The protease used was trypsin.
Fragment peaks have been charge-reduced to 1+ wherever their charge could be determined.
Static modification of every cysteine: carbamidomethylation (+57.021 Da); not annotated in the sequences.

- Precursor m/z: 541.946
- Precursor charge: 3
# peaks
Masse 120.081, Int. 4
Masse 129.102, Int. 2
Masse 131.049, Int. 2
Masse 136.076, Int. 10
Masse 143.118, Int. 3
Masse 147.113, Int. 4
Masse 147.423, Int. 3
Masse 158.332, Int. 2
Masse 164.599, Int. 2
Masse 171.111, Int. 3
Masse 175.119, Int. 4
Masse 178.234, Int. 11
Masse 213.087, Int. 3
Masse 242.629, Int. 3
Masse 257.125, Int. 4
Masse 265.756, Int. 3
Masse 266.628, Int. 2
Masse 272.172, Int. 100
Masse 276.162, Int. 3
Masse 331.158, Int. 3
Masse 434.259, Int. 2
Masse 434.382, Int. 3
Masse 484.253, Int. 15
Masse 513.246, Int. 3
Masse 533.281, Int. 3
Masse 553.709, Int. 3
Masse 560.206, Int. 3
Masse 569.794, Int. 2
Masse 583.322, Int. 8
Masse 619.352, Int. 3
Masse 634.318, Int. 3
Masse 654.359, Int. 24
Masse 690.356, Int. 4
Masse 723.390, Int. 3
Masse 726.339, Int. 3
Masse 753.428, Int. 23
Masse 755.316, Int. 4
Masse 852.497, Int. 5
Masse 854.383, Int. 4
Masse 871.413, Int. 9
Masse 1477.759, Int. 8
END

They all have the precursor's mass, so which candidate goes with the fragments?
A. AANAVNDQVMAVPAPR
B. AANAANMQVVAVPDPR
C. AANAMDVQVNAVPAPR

Best fit: B
Matched b and y ions: 3 for A, 11 for B and 4 for C.

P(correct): 0.99
Ions assigned:
  175.119 y1+
  213.087 int PD
  242.629 y4++
  257.125 b3+
  272.172 y2+
  484.253 y4+
  513.246 b6+
  583.322 y5+
  654.359 y6+
  753.428 y7+
  755.316 b8-NH3+
  852.497 y8+
  854.383 b9-NH3+
  871.413 b9+